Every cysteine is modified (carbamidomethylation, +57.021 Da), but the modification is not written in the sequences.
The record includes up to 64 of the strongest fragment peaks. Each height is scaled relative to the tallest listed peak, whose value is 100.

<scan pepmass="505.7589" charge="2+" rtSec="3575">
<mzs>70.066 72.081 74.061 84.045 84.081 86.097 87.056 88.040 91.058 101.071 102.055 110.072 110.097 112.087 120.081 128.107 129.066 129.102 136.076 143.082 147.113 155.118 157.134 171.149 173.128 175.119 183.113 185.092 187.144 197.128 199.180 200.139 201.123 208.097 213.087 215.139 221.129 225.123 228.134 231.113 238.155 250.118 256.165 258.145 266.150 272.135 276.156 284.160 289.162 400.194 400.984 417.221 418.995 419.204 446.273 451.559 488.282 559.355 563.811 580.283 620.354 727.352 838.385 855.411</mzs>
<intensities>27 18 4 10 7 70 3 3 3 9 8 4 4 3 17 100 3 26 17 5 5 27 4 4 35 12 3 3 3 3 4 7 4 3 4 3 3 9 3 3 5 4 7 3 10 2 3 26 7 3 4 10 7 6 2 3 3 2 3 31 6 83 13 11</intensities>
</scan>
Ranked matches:
* [Acetyl]-LQFYQNR [99%]
Chemical formula: C46H67N13O13 | Calculated mass: 1009.4981 Da | Precursor mass error: +5.1 ppm | Explained intensity: 60% | Measured neutral mass: 1009.503 Da
Ion assignments: {"a1": 128.107, "y5": 727.352, "L/I immonium": 86.097, "y4": 580.283, "b2": 284.160, "Y immonium": 136.076, "F immonium": 120.081, "y6-NH3": 838.385, "y1": 175.119, "y6": 855.411, "Q-NH3 immonium": 84.045, "y3": 417.221, "b2-H2O": 266.150, "Q immonium": 101.071, "a2": 256.165, "y2": 289.162, "y3-NH3": 400.194, "N immonium": 87.056, "R-NH3 immonium": 112.087, "y2-NH3": 272.135}

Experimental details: The sample was obtained from Homo sapiens. Recorded for this sample: strain: A549; material: cells; treatment: TNF-alpha; extract: FLAG-TNF receptor complex pull-down, in-gel digestion; method: SILAC labelling; fraction: 2. Proteolysis was carried out with trypsin. The peptide ions were fragmented by HCD.